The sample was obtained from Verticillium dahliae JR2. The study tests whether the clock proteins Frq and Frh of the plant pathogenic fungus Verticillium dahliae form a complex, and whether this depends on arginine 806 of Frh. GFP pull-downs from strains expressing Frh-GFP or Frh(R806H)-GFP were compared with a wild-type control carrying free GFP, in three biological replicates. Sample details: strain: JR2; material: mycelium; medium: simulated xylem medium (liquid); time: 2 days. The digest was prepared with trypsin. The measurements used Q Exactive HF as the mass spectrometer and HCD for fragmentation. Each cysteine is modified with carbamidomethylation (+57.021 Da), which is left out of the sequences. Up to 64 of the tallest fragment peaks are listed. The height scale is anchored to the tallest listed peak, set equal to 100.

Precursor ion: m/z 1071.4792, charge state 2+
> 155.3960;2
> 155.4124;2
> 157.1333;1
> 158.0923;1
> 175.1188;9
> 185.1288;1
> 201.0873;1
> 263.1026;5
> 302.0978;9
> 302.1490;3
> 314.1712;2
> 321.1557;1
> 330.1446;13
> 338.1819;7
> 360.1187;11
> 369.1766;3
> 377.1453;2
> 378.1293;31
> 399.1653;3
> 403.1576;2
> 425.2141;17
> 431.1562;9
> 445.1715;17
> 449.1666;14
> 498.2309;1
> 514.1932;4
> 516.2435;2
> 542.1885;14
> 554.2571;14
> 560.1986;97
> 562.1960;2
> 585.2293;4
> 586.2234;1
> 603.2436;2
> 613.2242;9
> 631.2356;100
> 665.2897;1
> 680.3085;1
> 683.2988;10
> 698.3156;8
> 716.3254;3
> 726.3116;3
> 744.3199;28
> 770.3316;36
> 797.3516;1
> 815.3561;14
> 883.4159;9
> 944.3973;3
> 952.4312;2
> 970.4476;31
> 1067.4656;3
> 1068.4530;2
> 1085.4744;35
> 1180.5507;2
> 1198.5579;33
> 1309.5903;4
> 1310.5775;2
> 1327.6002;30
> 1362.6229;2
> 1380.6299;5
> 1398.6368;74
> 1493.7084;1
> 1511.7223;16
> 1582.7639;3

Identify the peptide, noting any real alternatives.
(pyro)-QAFDDAIAELDSLSEESYR
ID confidence: near certain

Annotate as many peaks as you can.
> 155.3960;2 none
> 155.4124;2 none
> 157.1333;1 int AI-CO
> 158.0923;1 y1-NH3
> 175.1188;9 y1
> 185.1288;1 int AI
> 201.0873;1 int AE
> 263.1026;5 int FD
> 302.0978;9 int DDA
> 302.1490;3 a3
> 314.1712;2 int IAE
> 321.1557;1 y2-NH3
> 330.1446;13 b3
> 338.1819;7 y2
> 360.1187;11 none
> 369.1766;3 none
> 377.1453;2 none
> 378.1293;31 int FDD
> 399.1653;3 none
> 403.1576;2 none
> 425.2141;17 y3
> 431.1562;9 none
> 445.1715;17 b4
> 449.1666;14 int AFDD
> 498.2309;1 none
> 514.1932;4 none
> 516.2435;2 none
> 542.1885;14 b5-H2O
> 554.2571;14 y4
> 560.1986;97 b5
> 562.1960;2 none
> 585.2293;4 none
> 586.2234;1 none
> 603.2436;2 a6
> 613.2242;9 b6-H2O
> 631.2356;100 b6
> 665.2897;1 y5-H2O
> 680.3085;1 none
> 683.2988;10 y5
> 698.3156;8 none
> 716.3254;3 a7
> 726.3116;3 b7-H2O
> 744.3199;28 b7
> 770.3316;36 y6
> 797.3516;1 b8-H2O
> 815.3561;14 b8
> 883.4159;9 y7
> 944.3973;3 b9
> 952.4312;2 y8-H2O
> 970.4476;31 y8
> 1067.4656;3 y9-H2O
> 1068.4530;2 y9-NH3
> 1085.4744;35 y9
> 1180.5507;2 y10-H2O
> 1198.5579;33 y10
> 1309.5903;4 y11-H2O
> 1310.5775;2 y11-NH3
> 1327.6002;30 y11
> 1362.6229;2 none
> 1380.6299;5 y12-H2O
> 1398.6368;74 y12
> 1493.7084;1 y13-H2O
> 1511.7223;16 y13
> 1582.7639;3 y14